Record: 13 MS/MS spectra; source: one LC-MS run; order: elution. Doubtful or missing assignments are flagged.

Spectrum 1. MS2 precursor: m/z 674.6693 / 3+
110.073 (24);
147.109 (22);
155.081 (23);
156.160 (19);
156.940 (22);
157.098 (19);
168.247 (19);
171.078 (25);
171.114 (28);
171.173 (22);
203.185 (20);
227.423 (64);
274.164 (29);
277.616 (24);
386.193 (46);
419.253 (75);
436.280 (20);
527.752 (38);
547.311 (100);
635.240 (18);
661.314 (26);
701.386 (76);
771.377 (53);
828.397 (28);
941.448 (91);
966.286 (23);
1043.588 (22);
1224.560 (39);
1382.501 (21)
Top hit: [iTRAQ8plex]-NQPGPP[Oxidation]GP[Oxidation]P[Oxidation]GP[Oxidation]P[Oxidation]GNAGAR 35%
Ion assignments:
- 155.08: internal-PG
- 171.08: internal-P[Oxidation]G
- 386.19: y8 2+
- 419.25: b1
- 527.75: y11 2+
- 547.31: b2
- 661.31: y14 2+
- 701.39: b4
- 771.38: y8
- 828.40: y9
- 941.45: y10
- 1224.56: y13

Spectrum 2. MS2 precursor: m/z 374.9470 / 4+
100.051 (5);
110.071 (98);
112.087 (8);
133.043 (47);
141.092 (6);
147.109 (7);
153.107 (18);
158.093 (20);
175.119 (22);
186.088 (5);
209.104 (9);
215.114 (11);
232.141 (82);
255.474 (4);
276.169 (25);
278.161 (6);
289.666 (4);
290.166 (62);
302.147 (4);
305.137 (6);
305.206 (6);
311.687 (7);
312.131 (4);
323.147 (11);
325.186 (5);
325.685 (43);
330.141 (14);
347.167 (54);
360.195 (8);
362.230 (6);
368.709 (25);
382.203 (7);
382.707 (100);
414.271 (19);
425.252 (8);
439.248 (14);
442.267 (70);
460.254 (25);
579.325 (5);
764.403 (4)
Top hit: [iTRAQ8plex]-HHANLC[Carbamidomethyl]LN[Deamidated]GR 99%
Calculated monoisotopic mass: 1495.7621 Da
Ion assignments:
- 110.07: H immonium
- 112.09: R-NH3 immonium
- 133.04: C(cam) immonium
- 158.09: y1-NH3
- 175.12: y1
- 186.09: internal-AN
- 209.10: internal-HA
- 215.11: y2-NH3
- 232.14: y2
- 255.47: b4 3+
- 290.17: b2 2+
- 323.15: internal-HAN
- 325.69: b3 2+
- 330.14: y3-NH3
- 347.17: y3
- 382.71: b4 2+
- 414.27: a1
- 439.25: b5 2+
- 442.27: b1
- 460.25: y4
- 579.33: b2
- 764.40: b4

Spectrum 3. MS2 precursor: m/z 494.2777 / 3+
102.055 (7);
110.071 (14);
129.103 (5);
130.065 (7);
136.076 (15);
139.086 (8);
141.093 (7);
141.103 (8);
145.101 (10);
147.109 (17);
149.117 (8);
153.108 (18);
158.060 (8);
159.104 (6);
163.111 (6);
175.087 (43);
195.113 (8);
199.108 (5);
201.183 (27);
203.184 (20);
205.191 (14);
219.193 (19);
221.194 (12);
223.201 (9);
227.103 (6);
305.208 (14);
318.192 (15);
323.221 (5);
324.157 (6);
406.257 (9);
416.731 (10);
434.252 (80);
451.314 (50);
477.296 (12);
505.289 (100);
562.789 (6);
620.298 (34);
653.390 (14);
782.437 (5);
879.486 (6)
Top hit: [iTRAQ8plex]-EAPPEW[Oxidation]K[iTRAQ8plex] 90%
Calculated monoisotopic mass: 1479.8183 Da
Ion assignments:
- 102.06: E immonium
- 195.11: internal-PP
- 199.11: internal-PE-CO
- 227.10: internal-PE
- 305.21: whole tag
- 406.26: a1
- 434.25: b1
- 451.31: y1
- 477.30: a2
- 505.29: b2
- 653.39: y2
- 782.44: y3
- 879.49: y4

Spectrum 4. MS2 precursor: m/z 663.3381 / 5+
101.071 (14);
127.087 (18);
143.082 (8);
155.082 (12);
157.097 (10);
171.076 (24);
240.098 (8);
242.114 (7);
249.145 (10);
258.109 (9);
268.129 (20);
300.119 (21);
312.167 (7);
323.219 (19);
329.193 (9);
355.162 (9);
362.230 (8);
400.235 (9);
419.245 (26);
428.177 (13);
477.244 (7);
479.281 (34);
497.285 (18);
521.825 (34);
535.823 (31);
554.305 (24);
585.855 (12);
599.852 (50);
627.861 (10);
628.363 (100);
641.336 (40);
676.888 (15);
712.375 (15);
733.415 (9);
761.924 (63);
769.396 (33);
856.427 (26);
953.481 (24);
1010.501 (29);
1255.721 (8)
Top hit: [iTRAQ8plex]-GHRGFSGLQGPPGPPGSPGEQGPSGASGPAGPR selected as M+1 90%
Calculated monoisotopic mass: 3310.6498 Da
Ion assignments:
- 101.07: Q immonium
- 242.11: internal-PGS
- 249.15: y5 2+
- 312.17: y3-NH3
- 329.19: y3
- 362.23: b1
- 400.24: y4
- 477.24: y11 2+
- 497.29: y5
- 554.31: y6
- 641.34: y7
- 712.38: y8
- 769.40: y9
- 856.43: y10
- 953.48: y11
- 1010.50: y12

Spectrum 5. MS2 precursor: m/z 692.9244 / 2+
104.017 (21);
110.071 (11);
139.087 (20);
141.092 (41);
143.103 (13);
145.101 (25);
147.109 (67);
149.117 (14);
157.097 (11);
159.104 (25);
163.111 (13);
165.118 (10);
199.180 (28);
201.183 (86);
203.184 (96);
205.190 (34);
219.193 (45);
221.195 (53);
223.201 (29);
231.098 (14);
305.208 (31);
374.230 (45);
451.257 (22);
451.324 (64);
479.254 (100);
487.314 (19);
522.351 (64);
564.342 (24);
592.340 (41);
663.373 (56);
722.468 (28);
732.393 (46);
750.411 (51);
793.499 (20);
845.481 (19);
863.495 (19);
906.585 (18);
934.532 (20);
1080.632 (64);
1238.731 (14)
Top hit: [iTRAQ8plex]-C[Propionamide]LASIAK[iTRAQ8plex] 90%
Calculated monoisotopic mass: 1383.8369 Da
Ion assignments:
- 451.26: a1
- 451.32: y1
- 479.25: b1
- 522.35: y2
- 564.34: a2
- 592.34: b2
- 663.37: b3
- 722.47: y4
- 732.39: b4-H2O
- 750.41: b4
- 793.50: y5
- 845.48: b5-H2O
- 863.50: b5
- 906.59: y6
- 934.53: b6

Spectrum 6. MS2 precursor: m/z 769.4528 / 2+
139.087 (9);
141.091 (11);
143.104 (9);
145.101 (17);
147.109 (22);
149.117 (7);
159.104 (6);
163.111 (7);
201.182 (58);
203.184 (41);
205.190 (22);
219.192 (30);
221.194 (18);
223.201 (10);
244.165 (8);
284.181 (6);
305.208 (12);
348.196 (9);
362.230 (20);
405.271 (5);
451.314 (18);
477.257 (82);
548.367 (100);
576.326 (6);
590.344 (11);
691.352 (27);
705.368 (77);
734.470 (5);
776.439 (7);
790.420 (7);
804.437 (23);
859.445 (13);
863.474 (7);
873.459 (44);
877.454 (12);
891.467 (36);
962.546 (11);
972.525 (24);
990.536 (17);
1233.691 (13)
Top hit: unassigned

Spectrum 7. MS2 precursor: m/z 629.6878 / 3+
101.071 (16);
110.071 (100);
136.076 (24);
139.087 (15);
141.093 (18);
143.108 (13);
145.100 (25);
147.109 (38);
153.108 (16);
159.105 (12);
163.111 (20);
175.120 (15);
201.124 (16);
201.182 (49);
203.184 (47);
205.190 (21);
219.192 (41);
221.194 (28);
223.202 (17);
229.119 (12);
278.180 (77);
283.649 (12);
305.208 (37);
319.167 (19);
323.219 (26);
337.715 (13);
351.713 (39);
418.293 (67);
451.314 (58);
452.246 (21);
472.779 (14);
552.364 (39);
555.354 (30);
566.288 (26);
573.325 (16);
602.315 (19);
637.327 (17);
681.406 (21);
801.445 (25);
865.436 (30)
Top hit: [iTRAQ8plex]-M[Oxidation]NALDLNLETK[iTRAQ8plex] selected as M+1 98%
Calculated monoisotopic mass: 1885.0440 Da
Ion assignments:
- 451.31: y1
- 452.25: b1
- 552.36: y2
- 566.29: b2
- 573.33: b3-CH4SO
- 637.33: b3
- 681.41: y3
- 865.44: b5

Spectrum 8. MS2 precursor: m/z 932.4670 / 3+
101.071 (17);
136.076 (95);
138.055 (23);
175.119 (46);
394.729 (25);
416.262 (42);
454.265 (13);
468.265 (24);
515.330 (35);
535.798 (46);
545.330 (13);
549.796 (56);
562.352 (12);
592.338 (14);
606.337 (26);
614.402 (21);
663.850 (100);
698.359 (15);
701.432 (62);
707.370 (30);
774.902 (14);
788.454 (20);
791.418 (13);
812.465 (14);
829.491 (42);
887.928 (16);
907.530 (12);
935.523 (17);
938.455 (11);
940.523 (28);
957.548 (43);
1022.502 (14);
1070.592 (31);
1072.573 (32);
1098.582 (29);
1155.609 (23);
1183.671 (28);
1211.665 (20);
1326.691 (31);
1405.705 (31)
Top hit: [iTRAQ8plex]-TRPEFYLN[Deamidated]SYM[Oxidation]DQQSVVGAIR 99%
Calculated monoisotopic mass: 2794.3903 Da
Ion assignments:
- 101.07: Q immonium
- 136.08: Y immonium
- 175.12: y1
- 394.73: b4 2+
- 416.26: y4
- 468.27: b5 2+
- 515.33: y5
- 545.33: b2-NH3
- 549.80: b6 2+
- 562.35: b2
- 606.34: b7 2+
- 614.40: y6
- 663.85: b8 2+
- 698.36: b9-H2O 2+
- 701.43: y7
- 707.37: b9 2+
- 788.45: b4
- 812.47: y8-NH3
- 829.49: y8
- 907.53: a5
- 935.52: b5
- 940.52: y9-NH3
- 957.55: y9
- 1070.59: a6
- 1072.57: y10
- 1098.58: b6
- 1155.61: y11-CH4SO
- 1183.67: a7
- 1211.67: b7
- 1326.69: b8
- 1405.71: y13-CH4SO

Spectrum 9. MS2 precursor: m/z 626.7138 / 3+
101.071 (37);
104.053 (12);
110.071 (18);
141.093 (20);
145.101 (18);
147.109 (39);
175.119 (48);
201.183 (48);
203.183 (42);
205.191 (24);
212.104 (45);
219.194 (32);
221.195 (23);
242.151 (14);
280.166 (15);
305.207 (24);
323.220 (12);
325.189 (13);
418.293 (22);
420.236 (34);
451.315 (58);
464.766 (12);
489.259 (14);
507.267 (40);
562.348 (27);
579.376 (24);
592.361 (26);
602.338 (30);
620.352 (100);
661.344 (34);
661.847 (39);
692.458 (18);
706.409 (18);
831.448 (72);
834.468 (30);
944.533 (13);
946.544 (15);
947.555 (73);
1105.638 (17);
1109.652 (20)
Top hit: [iTRAQ8plex]-DSLPNIQLLQK[iTRAQ8plex] selected as M+1 98%
Calculated monoisotopic mass: 1876.1243 Da | From protein: Multimerin-1 (MMRN1, A0A452FPQ0) | Residues: 939-949 | Species: Capra hircus
Ion assignments:
- 101.07: Q immonium
- 420.24: b1
- 451.32: y1
- 489.26: b2-H2O
- 507.27: b2
- 562.35: y2-NH3
- 579.38: y2
- 592.36: a3
- 602.34: b3-H2O
- 620.35: b3
- 692.46: y3
- 831.45: b5
- 944.53: b6

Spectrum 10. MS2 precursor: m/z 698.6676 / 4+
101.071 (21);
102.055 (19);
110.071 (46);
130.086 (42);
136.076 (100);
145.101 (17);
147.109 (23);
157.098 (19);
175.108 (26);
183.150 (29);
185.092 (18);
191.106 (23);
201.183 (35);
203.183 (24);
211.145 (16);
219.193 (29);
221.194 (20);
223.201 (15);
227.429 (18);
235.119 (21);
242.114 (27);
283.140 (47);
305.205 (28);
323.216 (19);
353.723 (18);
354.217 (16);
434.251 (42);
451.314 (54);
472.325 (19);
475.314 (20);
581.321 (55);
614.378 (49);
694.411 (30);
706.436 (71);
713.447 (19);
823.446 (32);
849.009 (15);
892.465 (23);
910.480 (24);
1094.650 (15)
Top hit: [iTRAQ8plex]-EFIESLQLK[iTRAQ8plex]PGQVVYK[iTRAQ8plex] selected as M+1 99%
Calculated monoisotopic mass: 2789.6459 Da | From protein: Palmitoyltransferase (ZDHHC3, A0A8C2XWU0) | Residues: 113-128 | Species: Capra hircus
Ion assignments:
- 101.07: Q immonium
- 102.06: E immonium
- 136.08: Y immonium
- 283.14: internal-PGQ
- 434.25: b1
- 451.31: y1
- 581.32: b2
- 614.38: y2
- 694.41: b3
- 713.45: y3
- 823.45: b4
- 849.01: b9 2+
- 892.47: b5-H2O
- 910.48: b5
- 1094.65: y7

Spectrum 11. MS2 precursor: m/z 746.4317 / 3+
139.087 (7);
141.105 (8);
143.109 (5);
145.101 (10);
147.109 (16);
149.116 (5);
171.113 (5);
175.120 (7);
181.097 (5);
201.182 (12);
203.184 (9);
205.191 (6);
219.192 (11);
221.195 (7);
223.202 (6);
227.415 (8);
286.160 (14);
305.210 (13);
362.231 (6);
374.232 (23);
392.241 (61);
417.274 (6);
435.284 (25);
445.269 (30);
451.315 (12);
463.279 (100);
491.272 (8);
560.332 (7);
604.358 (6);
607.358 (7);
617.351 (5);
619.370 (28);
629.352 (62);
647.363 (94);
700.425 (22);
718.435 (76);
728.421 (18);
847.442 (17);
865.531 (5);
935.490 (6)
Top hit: no reliable match

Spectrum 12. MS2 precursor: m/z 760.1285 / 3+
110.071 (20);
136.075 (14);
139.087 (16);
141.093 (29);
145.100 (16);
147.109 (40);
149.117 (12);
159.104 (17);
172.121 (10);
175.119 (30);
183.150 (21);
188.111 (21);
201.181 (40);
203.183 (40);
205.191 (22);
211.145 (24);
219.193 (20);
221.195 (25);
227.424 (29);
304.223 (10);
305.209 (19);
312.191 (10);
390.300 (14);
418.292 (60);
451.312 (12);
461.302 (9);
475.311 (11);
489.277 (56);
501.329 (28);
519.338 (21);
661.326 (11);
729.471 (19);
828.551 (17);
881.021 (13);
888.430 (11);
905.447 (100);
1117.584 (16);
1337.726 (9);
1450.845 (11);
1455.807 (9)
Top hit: [iTRAQ8plex]-LTPLVLK[iTRAQ8plex]PFGN[Deamidated]SINR 98%
Calculated monoisotopic mass: 2277.3670 Da | From protein: Delta(14)-sterol reductase LBR (LBR, A0A452EHD6) | Residues: 148-162 | Species: Capra hircus
Ion assignments:
- 175.12: y1
- 183.15: internal-PL-CO
- 211.15: internal-PL
- 312.19: internal-TPL
- 390.30: a1
- 418.29: b1
- 489.28: y4
- 501.33: b2-H2O
- 519.34: b2
- 661.33: y6
- 729.47: b4
- 828.55: b5
- 888.43: y8-NH3
- 905.45: y8
- 1337.73: y9
- 1450.85: y10

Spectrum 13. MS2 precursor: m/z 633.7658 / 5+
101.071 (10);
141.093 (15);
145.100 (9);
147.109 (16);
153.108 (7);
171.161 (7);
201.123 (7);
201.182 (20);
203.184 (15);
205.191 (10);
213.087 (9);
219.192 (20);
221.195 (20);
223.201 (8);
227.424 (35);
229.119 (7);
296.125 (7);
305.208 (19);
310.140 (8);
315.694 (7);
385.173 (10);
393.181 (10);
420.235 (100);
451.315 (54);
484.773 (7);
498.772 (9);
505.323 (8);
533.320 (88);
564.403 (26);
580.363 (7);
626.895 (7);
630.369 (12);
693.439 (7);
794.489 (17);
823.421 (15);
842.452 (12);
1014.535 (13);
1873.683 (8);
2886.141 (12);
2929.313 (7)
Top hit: [iTRAQ8plex]-DLPPDTALLDLQN[Deamidated]NK[iTRAQ8plex]ITEIK[iTRAQ8plex] 40% or [iTRAQ8plex]-DLPPDTALLDLQNN[Deamidated]K[iTRAQ8plex]ITEIK[iTRAQ8plex] 35% or [iTRAQ8plex]-DLPPDTALLDLQ[Deamidated]NNK[iTRAQ8plex]ITEIK[iTRAQ8plex] 10% or [iTRAQ8plex]-DLPPDTALLDLQNNK[iTRAQ8plex]ITEIK[iTRAQ8plex] selected as M+1 5%
A deamidated peptide is hard to tell from a heavier isotope of the unmodified one.
Ion assignments under the best match:
- 101.07: Q immonium
- 201.12: internal-LD-CO
- 213.09: internal-PD
- 229.12: internal-LD
- 305.21: whole tag
- 310.14: internal-PPD
- 420.24: b1
- 451.32: y1
- 505.32: a2
- 533.32: b2
- 564.40: y2
- 630.37: b3
- 693.44: y3
- 794.49: y4
- 842.45: b5
- 1014.54: b7

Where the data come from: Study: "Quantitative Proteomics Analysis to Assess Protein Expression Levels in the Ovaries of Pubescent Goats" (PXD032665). This one is from Capra hircus. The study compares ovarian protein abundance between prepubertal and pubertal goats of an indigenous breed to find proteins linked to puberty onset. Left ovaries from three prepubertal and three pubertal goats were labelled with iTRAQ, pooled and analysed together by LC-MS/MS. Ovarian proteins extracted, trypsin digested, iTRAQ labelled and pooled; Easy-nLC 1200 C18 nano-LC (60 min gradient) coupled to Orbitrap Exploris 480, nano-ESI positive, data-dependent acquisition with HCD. The sample: strain: Anhui white goat; material: ovary; itraq mix: prepubertal and pubertal ovaries. The digestion used trypsin.